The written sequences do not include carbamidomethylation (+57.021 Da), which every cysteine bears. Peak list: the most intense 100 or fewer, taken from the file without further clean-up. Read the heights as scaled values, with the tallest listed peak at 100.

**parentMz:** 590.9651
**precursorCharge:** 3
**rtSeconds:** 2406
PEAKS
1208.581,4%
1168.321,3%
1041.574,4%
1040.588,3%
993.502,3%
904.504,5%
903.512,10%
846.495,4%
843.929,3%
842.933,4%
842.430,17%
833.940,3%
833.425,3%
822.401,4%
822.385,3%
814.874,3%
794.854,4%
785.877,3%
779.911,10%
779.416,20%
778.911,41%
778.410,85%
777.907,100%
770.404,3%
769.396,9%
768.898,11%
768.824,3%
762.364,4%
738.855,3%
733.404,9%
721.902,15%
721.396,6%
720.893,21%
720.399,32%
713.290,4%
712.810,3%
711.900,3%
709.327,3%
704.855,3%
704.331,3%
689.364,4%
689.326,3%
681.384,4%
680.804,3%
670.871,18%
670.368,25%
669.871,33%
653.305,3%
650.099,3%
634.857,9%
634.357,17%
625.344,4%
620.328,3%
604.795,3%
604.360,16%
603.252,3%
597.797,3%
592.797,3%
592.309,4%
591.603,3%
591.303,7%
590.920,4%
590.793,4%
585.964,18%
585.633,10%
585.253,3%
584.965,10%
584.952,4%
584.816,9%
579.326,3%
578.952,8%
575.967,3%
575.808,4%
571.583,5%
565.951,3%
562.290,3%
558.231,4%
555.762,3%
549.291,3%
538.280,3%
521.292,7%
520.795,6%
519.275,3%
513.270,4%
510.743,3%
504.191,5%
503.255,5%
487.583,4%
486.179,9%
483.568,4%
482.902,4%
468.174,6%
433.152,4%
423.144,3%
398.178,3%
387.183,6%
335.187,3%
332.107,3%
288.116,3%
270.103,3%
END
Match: SEDTAVQHGLEGLSISK
Match confidence: very strong
Modified residues: none
Precursor mass error: -3.4 ppm
Intensity explained: 66%
Backbone bonds with an ion: 11 of 16
From protein: Interferon-induced protein with tetratricopeptide repeats 3 (IFIT3, O14879)
Location: 374-390
Protein's organism: Homo sapiens
Precursor neutral mass: 1769.873 Da
Order taken from the database: G12-K17
Fragment assignments: 288.116 is int DTA | 332.107 is b3+ | 387.183 is int DTAV | 433.152 is b4+ | 486.179 is b5-H2O+ | 504.191 is b5+ | 510.743 is b10-H2O++ | 520.795 is y10++ | 521.292 is y10++ isotope | 575.808 is y11-H2O++ | 584.816 is y11++ | 584.965 is precursor-H2O+++ | 585.253 is b6-H2O+ | 603.252 is b6+ | 604.360 is y6+ | 625.344 is y12-H2O++ | 634.357 is y12++ | 634.857 is y12++ isotope | 669.871 is y13++ | 670.368 is y13++ isotope | 670.871 is y13++ 2nd isotope | 704.331 is b14-NH3++ | 720.399 is y14++ | 733.404 is y7+ | 768.898 is y15-H2O++ | 769.396 is y15-H2O++ isotope | 777.907 is y15++ | 778.410 is y15++ isotope | 778.911 is y15++ 2nd isotope | 779.416 is y15++ 3rd isotope | 833.425 is y16-H2O++ | 842.430 is y16++ | 842.933 is y16++ isotope | 846.495 is y8+ | 903.512 is y9+ | 1040.588 is y10+

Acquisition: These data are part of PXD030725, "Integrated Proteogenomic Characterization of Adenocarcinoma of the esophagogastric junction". The biological source of the sample is Homo sapiens. The digesting enzyme was trypsin. Mass spectrometer used: autoflex.